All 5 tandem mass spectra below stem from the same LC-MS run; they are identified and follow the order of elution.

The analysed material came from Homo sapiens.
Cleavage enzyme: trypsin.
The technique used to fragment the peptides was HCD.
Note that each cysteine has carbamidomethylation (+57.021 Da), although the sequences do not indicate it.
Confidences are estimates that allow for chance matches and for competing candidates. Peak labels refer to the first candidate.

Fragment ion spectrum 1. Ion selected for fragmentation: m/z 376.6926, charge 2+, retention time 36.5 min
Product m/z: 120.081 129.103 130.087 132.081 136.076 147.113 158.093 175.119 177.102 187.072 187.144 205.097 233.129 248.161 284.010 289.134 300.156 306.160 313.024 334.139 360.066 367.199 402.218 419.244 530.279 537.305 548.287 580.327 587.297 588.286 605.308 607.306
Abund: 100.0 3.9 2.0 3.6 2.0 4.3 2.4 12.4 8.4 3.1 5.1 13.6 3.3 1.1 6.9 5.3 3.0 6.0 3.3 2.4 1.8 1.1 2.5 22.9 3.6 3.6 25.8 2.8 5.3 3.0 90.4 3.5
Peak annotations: {"y1 +R": 175.119, "y2 +M": 306.160, "y3 +L": 419.244, "y4 +E": 548.287, "y5 +G": 605.308, "b2 +FG": 205.097, "b3 +E": 334.139, "y1-NH3": 158.093, "y2-NH3": 289.134, "y3-NH3": 402.218, "y4-H2O": 530.279, "y5-H2O": 587.297, "y5-NH3": 588.286, "a2": 177.102, "internal GE": 187.072, "internal GEL": 300.156, "immonium F": 120.081}
Best hit: FGELMR [0.99]
Intensity explained: 87%
Observed mass: 751.371 Da
Stretches of unproven order: none

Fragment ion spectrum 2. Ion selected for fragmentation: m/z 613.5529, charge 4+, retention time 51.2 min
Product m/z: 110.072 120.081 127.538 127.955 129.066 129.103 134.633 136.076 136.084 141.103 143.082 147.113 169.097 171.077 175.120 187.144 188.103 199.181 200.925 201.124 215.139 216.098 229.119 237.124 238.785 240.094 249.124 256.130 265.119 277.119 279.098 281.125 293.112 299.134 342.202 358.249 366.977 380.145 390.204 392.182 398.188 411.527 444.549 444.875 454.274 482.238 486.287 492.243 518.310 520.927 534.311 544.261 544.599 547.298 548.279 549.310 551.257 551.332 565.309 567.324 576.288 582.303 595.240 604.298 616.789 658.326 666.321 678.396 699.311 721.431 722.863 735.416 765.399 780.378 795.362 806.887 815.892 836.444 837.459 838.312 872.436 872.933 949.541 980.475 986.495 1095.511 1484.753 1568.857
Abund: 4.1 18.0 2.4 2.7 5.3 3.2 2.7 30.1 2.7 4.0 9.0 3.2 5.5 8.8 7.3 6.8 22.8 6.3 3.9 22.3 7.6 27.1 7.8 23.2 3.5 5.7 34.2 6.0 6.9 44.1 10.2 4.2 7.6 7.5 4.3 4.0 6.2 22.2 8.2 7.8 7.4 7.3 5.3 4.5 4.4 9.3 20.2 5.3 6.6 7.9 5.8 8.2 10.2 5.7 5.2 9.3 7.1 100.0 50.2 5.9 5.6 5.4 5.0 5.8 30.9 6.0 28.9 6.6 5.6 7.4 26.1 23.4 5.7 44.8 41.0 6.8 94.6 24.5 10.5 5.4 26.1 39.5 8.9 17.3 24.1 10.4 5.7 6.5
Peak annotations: {"y1 +R": 175.120, "y4 +GSY": 482.238, "y7 +PSE": 795.362, "y7^2": 398.188, "y9 +GK": 980.475, "y10 +D": 1095.511, "y11^2 +H": 616.789, "y11^3": 411.527, "y12^2 +V": 666.321, "y12^3": 444.549, "y13^2 +I": 722.863, "y14^2 +N(deam)": 780.378, "y15^2 +A": 815.892, "y15^3": 544.261, "y16^2 +I": 872.436, "y18^2 +DL": 986.495, "b2 +NT": 216.098, "b5 +TYD": 595.240, "y15-H2O^2": 806.887, "b3-H2O": 299.134, "a2": 188.103, "internal DLI": 342.202, "internal TYD": 380.145, "internal YDL": 392.182, "immonium H": 110.072, "immonium Y": 136.076, "y15^3 M+1": 544.599, "y16^2 M+1": 872.933}
Best hit: NTTYDLIAN(deam)IVHDGKPSEGSYR [0.99]
Intensity explained: 47%
Observed mass: 2450.182 Da
Stretches of unproven order: N1-T2, T3-Y4, G14-K15, P16-E18, G19-Y21

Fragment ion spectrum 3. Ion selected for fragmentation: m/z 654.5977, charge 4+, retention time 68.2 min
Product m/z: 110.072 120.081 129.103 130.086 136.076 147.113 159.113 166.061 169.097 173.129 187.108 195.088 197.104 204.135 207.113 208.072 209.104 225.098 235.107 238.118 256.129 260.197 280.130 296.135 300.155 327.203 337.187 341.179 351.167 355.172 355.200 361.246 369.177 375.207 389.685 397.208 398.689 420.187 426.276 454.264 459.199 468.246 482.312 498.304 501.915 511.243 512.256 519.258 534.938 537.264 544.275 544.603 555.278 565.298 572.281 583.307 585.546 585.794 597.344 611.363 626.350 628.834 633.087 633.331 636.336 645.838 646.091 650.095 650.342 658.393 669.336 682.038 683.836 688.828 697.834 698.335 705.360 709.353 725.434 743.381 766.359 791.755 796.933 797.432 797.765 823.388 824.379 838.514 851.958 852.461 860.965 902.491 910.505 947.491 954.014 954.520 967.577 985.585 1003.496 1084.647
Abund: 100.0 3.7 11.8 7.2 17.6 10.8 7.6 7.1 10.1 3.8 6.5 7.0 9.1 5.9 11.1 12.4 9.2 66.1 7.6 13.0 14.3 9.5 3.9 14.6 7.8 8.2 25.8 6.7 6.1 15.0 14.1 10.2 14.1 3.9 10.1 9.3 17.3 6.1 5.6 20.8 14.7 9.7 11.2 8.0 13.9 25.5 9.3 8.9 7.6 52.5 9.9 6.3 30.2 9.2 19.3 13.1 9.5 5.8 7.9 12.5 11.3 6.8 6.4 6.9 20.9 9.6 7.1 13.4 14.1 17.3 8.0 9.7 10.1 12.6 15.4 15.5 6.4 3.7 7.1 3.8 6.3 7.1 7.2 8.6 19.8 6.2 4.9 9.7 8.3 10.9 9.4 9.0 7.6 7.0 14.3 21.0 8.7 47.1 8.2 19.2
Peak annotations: {"y1 +K": 147.113, "y2 +L": 260.197, "y3 +T": 361.246, "y4 +H": 498.304, "y6 +NL": 725.434, "y7 +L": 838.514, "y8 +F": 985.585, "y9 +V": 1084.647, "y10^2 +H": 611.363, "y13^2 +FSH": 796.933, "y14^2 +Q": 860.965, "y15^2 +V": 910.505, "y16^2 +S": 954.014, "y16^3": 636.336, "y17^3 +H": 682.038, "y20^3 +AYI": 797.765, "b2 +SH": 225.098, "b3 +A": 296.135, "b4 +Y": 459.199, "b5 +I": 572.281, "b6 +H": 709.353, "b6^2": 355.172, "b7^2 +S": 398.689, "b9^2 +VQ": 512.256, "b10^2 +F": 585.794, "b12^2 +SH": 697.834, "b13^2 +H": 766.359, "b13^3": 511.243, "b14^3 +V": 544.275, "y1-H2O": 129.103, "y1-NH3": 130.086, "y8-H2O": 967.577, "y14-H2O^2": 851.958, "y14-NH3^2": 852.461, "b7-H2O^2": 389.685, "b12-H2O^2": 688.828, "a2": 197.104, "p-H2O^4": 650.095, "p-NH3^4": 650.342, "internal SV-CO": 159.113, "internal SV-H2O": 169.097, "internal SV": 187.108, "internal AY-CO": 207.113, "internal HA": 209.104, "internal AY": 235.107, "immonium H": 110.072, "immonium F": 120.081, "immonium Y": 136.076, "b12^2 M+1": 698.335, "y13^2 M+1": 797.432, "y16^2 M+1": 954.520}
Best hit: SHAYIHSVQFSHHVFLNLHTLK [0.99]
Intensity explained: 60%
Observed mass: 2614.362 Da
Stretches of unproven order: S1-H2, S11-H12, N17-L18

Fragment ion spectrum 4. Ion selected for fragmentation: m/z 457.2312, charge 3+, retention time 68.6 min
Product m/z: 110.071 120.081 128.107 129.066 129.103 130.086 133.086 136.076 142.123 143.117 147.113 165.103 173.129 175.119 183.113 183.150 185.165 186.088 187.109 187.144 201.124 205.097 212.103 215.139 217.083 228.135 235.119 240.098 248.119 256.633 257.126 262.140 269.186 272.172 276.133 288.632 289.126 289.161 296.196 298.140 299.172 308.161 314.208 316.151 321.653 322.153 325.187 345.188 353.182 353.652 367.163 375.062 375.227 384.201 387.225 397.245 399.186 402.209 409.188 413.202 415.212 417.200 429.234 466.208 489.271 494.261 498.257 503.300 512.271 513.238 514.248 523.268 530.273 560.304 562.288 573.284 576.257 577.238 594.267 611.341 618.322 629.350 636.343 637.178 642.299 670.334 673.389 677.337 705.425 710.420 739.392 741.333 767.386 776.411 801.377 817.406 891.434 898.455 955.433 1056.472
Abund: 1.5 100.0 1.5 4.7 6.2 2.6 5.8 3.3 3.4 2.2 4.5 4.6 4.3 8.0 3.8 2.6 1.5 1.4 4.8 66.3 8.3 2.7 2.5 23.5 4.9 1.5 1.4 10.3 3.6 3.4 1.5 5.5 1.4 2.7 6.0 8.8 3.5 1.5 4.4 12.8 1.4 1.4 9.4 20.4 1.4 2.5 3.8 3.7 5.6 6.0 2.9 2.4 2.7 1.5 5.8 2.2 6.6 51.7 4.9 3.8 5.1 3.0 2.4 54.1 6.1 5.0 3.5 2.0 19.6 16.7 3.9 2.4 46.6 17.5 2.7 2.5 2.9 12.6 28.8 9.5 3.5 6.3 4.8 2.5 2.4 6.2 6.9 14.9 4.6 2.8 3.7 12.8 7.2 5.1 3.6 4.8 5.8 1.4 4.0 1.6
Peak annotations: {"y1 +R": 175.119, "y2 +M(ox)": 322.153, "y3 +S": 409.188, "y3^2": 205.097, "y4 +G": 466.208, "y5 +Q": 594.267, "y6 +F": 741.333, "y8 +DV": 955.433, "y9 +T": 1056.472, "b2 +TI": 215.139, "b3 +V": 314.208, "b6 +TDV": 629.350, "b7 +F": 776.411, "y3-CH4SO": 345.188, "y4-CH4SO": 402.209, "y5-H2O": 576.257, "y5-NH3": 577.238, "y5-H2O^2": 288.632, "y5-NH3^2": 289.126, "y6-CH4SO": 677.337, "y8-CH4SO": 891.434, "b3-H2O": 296.196, "b4-H2O": 397.245, "b5-H2O": 512.271, "b6-H2O": 611.341, "a2": 187.144, "internal VT-CO": 173.129, "internal VT-H2O": 183.113, "internal QG": 186.088, "internal VT": 201.124, "internal TD": 217.083, "internal FQ": 276.133, "internal VTD-H2O": 298.140, "internal VTD": 316.151, "internal IVTD": 429.234, "immonium F": 120.081}
Best hit: TIVTDVFQGSM(ox)R [0.99]
Intensity explained: 64%
Observed mass: 1368.672 Da
Stretches of unproven order: T1-I2, D5-V6

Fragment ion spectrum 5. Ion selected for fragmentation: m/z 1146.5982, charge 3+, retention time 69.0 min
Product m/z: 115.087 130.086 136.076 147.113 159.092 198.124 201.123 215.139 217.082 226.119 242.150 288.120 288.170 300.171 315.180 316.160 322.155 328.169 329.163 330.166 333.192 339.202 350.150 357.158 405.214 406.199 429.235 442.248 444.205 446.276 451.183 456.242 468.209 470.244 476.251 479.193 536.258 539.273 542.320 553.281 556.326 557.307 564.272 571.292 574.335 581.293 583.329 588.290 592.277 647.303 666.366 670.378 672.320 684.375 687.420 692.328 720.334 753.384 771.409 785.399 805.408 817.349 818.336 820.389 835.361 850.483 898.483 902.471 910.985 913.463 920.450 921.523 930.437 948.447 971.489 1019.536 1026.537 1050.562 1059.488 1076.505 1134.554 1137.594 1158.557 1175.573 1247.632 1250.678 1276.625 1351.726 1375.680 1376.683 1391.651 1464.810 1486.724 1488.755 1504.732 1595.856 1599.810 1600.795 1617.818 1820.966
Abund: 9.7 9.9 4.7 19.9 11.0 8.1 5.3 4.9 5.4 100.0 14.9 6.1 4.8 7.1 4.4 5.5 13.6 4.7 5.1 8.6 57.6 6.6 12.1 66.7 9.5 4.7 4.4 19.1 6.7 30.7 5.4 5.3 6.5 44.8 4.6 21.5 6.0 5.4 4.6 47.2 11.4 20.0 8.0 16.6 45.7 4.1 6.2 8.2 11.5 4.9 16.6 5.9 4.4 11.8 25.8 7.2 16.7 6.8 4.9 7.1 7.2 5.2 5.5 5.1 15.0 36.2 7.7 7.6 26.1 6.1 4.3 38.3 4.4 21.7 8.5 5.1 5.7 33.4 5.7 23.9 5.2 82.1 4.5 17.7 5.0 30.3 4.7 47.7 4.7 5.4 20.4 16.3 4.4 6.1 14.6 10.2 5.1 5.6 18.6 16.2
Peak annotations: {"y1 +K": 147.113, "y2 +W": 333.192, "y3 +I": 446.276, "y4 +Q": 574.335, "y5 +I": 687.420, "y6 +Y": 850.483, "y7 +A": 921.523, "y8 +E": 1050.562, "y9 +S": 1137.594, "y10 +L": 1250.678, "y11 +T": 1351.726, "y12 +I": 1464.810, "y13 +M": 1595.856, "y15 +PQ": 1820.966, "y15^2": 910.985, "b2 +WY": 350.150, "b3 +E": 479.193, "b4 +L": 592.277, "b5 +Q": 720.334, "b6 +D": 835.361, "b7 +L": 948.447, "b8 +Q": 1076.505, "b9 +V": 1175.573, "b10 +T": 1276.625, "b11 +D": 1391.651, "b12 +I": 1504.732, "b13 +L": 1617.818, "y1-NH3": 130.086, "y2-H2O": 315.180, "y4-H2O": 556.326, "y4-NH3": 557.307, "y15-NH3^2": 902.471, "b6-H2O": 817.349, "b6-NH3": 818.336, "b7-H2O": 930.437, "b8-NH3": 1059.488, "b9-NH3": 1158.557, "b12-H2O": 1486.724, "b13-H2O": 1599.810, "b13-NH3": 1600.795, "a2": 322.155, "a7": 920.450, "internal PQ-CO": 198.124, "internal VT": 201.123, "internal IT": 215.139, "internal TD": 217.082, "internal PQ": 226.119, "internal LQ": 242.150, "internal SEA": 288.120, "internal IW": 300.171, "internal TDI": 330.166, "internal LPQ": 339.202, "internal PQM": 357.158, "internal YIQ": 405.214, "internal YEL": 406.199, "internal VTDI": 429.235, "internal SEAY": 451.183, "internal DLQV": 456.242, "internal LPQM": 470.244, "internal AYIQ": 476.251, "internal PQMIT": 571.292, "internal PQMITL": 684.375, "immonium Y": 136.076, "immonium W": 159.092}
Best hit: WYELQDLQVTDILPQMITLSEAYIQIWK [0.99]
Intensity explained: 81%
Observed mass: 3436.773 Da
Stretches of unproven order: W1-Y2, P14-Q15